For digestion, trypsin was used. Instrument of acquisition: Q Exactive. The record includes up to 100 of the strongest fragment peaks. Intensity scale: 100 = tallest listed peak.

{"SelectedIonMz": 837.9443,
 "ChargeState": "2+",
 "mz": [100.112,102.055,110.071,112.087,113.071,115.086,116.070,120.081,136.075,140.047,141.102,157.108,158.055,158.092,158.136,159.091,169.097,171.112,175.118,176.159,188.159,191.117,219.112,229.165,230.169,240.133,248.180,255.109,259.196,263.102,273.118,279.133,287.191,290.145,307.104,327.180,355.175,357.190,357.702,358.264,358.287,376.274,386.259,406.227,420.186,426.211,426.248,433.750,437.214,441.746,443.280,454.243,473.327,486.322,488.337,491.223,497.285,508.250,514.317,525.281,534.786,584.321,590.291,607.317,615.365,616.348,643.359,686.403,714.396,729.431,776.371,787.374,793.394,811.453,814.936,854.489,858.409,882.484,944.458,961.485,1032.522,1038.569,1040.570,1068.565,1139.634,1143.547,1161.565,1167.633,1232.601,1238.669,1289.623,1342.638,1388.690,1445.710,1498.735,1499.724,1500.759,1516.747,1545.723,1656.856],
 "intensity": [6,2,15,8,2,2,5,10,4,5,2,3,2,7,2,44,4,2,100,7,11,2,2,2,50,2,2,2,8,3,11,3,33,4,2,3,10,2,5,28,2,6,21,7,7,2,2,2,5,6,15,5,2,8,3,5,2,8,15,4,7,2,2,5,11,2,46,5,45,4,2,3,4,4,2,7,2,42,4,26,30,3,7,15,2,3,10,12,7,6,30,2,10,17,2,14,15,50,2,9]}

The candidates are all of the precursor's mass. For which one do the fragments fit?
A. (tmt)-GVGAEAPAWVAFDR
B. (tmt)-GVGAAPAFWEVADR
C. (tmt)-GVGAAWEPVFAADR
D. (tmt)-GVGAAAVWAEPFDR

Option A. Ion matches (b and y): 24 for A, 11 for B, 11 for C and 13 for D.

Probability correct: 0.99
Matched peaks: 102.055 = imm(E), 112.087 = imm(R-NH3), 120.081 = imm(F), 141.102 = internal-AP-CO, 157.108 = y1-H2O, 158.092 = y1-NH3, 159.091 = imm(W), 169.097 = internal-AP, 171.112 = internal-VA, 175.118 = y1, 191.117 = internal-AF-CO, 219.112 = internal-AF, 230.169 = intact tag, 240.133 = internal-APA, 259.196 = a1, 263.102 = internal-FD, 273.118 = y2-NH3, 287.191 = b1, 290.145 = y2, 355.175 = internal-PAW, 357.190 = internal-AWV, 358.264 = a2, 386.259 = b2, 420.186 = y3-NH3, 426.211 = internal-APAW, 437.214 = y3, 443.280 = b3, 454.243 = internal-PAWV, 486.322 = a4, 491.223 = y4-NH3, 508.250 = y4, 514.317 = b4, 525.281 = internal-PAWVA, 590.291 = y5-NH3, 607.317 = y5, 615.365 = a5, 643.359 = b5, 686.403 = a6, 714.396 = b6, 776.371 = y6-NH3, 793.394 = y6, 811.453 = b7, 854.489 = a8, 882.484 = b8, 944.458 = y8-NH3, 961.485 = y8, 1032.522 = y9, 1040.570 = a9, 1068.565 = b9, 1139.634 = a10, 1143.547 = y10-H2O, 1161.565 = y10, 1167.633 = b10, 1232.601 = y11, 1238.669 = b11, 1289.623 = y12, 1388.690 = y13, 1500.759 = b13